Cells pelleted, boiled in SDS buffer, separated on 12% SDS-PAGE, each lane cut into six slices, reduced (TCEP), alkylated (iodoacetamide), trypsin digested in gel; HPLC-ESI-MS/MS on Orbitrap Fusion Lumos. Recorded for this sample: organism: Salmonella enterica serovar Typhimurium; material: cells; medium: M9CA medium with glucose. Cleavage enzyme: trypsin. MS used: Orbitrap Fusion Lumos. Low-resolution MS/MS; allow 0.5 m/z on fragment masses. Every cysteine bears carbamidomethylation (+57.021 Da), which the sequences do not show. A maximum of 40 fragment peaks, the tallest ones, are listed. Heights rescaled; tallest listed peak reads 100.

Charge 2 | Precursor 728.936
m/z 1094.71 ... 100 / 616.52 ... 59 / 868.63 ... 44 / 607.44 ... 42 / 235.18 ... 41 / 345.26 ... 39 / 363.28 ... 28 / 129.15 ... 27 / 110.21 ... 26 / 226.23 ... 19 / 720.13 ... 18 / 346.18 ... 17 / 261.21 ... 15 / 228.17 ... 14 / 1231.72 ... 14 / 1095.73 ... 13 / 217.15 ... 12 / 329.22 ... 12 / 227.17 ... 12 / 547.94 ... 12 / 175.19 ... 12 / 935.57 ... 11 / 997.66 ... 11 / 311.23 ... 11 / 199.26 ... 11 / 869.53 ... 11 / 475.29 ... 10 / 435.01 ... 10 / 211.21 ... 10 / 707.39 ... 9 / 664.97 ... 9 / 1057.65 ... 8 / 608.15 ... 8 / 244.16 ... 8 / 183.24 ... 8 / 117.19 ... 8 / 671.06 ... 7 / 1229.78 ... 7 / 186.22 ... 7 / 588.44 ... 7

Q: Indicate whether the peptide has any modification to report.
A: No modification to report.

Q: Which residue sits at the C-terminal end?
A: Arginine [R].

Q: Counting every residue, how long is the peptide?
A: Residue count: 13.

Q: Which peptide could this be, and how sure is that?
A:
1. KPHPEPLLLVASR, 99%

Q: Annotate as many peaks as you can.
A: 175.19 (y1 +R), 868.63 (y8), 435.01 (y8 2+), 997.66 (y9 +E), 1094.71 (y10 +P), 547.94 (y10 2+), 1231.72 (y11 +H), 616.52 (y11 2+), 664.97 (y12 2+ +P), 226.23 (b2 +KP), 363.28 (b3 +H), 244.16 (y2-H2O), 607.44 (y11-H2O 2+), 345.26 (b3-H2O), 720.13 (precursor-H2O 2+), 110.21 (H immonium), 869.53 (y8 iso1), 1095.73 (y10 iso1)

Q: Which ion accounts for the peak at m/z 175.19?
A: m/z 175.19 = y1; the last residue (R), charge 1+.

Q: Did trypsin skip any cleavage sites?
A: There are none.

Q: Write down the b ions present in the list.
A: b2 and b3.